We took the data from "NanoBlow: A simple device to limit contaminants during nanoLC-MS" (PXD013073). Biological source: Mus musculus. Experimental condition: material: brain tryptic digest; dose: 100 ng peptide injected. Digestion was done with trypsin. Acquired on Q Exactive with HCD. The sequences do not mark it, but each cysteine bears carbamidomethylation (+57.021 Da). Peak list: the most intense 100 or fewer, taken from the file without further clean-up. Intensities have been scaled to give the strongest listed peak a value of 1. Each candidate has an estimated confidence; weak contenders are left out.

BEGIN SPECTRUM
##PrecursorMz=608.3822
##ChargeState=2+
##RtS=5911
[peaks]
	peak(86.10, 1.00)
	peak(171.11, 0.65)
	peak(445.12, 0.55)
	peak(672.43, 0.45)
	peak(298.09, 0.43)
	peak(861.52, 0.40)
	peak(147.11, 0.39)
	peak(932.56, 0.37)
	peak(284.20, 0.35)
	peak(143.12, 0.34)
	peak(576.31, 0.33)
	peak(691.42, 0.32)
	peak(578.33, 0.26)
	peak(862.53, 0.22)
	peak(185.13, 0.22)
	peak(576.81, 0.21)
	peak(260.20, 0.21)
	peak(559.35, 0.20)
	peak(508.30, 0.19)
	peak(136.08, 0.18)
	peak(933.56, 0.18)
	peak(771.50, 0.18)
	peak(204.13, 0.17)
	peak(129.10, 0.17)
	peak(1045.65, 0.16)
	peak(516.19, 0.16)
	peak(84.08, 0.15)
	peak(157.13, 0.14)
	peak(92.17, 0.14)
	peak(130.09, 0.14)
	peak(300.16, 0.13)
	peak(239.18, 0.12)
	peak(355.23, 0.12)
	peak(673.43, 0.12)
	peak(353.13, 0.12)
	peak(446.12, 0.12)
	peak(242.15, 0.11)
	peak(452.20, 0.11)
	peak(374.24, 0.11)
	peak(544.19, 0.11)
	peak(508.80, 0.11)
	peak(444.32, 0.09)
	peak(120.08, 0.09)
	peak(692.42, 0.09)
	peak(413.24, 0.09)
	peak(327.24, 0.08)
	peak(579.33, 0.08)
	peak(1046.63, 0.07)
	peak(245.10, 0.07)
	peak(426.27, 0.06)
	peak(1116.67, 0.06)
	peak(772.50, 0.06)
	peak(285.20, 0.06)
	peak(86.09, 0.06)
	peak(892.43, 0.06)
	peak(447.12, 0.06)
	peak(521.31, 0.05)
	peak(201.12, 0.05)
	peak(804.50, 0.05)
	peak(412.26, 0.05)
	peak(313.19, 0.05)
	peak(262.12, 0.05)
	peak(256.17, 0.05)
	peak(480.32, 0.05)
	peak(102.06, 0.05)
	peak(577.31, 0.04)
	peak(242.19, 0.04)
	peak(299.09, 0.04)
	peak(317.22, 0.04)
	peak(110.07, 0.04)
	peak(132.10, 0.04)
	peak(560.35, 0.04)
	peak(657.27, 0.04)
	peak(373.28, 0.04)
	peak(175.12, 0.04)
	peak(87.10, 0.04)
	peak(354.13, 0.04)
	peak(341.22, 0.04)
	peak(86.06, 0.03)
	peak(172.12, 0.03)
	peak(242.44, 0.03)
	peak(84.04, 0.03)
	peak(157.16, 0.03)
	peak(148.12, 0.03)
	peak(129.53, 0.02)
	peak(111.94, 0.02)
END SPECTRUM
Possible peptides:
#1 VALAGLLGFGLGK (99%)
Modified residues: none | Formula: C58H98N14O14 | Calculated monoisotopic mass: 1214.7387 Da | Explained intensity: 56% | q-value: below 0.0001 | Order taken from the database: none
Ion assignments: 86.10 [L/I immonium]; 171.11 [b(2)]; 861.52 [y(9)]; 147.11 [y(1)]; 932.56 [y(10)]; 284.20 [b(3)]; 143.12 [a(2)]; 691.42 [y(7)]; 578.33 [y(6)]; 862.53 [y(9) isotope]; 185.13 [internal AL]; 933.56 [y(10) isotope]; 204.13 [y(2)]; 129.10 [y(1)-H2O]; 1045.65 [y(11)]; 84.08 [K-NH3 immonium]; 157.13 [internal AL-CO]; 130.09 [y(1)-NH3]; 355.23 [b(4)]; 242.15 [internal LAG]; 374.24 [y(4)]; 120.08 [F immonium]; 692.42 [y(7) isotope]; 327.24 [a(4)]; 579.33 [y(6) isotope]; 1116.67 [y(12)]; 285.20 [b(3) isotope]; 521.31 [y(5)]; 804.50 [y(8)]; 412.26 [b(5)]; 313.19 [internal ALAG]; 262.12 [internal GFG]; 256.17 [internal ALA]; 317.22 [y(3)]; 87.10 [L/I immonium isotope]; 341.22 [internal GLLG]; 172.12 [b(2) isotope]; 148.12 [y(1) isotope]